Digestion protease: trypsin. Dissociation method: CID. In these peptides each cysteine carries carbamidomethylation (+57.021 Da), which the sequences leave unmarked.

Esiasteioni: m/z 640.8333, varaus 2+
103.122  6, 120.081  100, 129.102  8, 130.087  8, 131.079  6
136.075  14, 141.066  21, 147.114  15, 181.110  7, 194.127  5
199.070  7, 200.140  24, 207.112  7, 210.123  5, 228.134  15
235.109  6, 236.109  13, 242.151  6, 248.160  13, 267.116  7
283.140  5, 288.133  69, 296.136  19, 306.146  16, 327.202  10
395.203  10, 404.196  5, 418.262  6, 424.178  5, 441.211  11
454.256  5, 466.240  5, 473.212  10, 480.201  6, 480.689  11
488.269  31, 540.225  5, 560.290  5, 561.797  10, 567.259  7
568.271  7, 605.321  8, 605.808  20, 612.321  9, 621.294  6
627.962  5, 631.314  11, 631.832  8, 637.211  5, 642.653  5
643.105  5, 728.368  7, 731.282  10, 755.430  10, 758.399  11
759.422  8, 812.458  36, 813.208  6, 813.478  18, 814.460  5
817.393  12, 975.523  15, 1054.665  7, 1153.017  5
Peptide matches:
  ASFYGLSHAVTK | very high, 99%
Monoisotopic mass: 1279.6561 Da | Mass error: -3.2 ppm | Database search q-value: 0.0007 | Observed mass: 1279.652 Da
Peak assignments: 120.081 is immonium F, 129.102 is y1-18, 130.087 is y1-17, 136.075 is immonium Y, 141.066 is b2-18, 147.114 is y1, 207.112 is int(SF-28), 235.109 is int(SF), 248.160 is y2, 288.133 is b3-18, 296.136 is int(SHA), 306.146 is b3, 395.203 is int(GLSH), 418.262 is y4, 488.269 is y9(2+), 561.797 is y10(2+), 605.321 is y11(2+), 621.294 is b6-18, 631.832 is precursor-18(2+), 755.430 is y7, 812.458 is y8, 975.523 is y9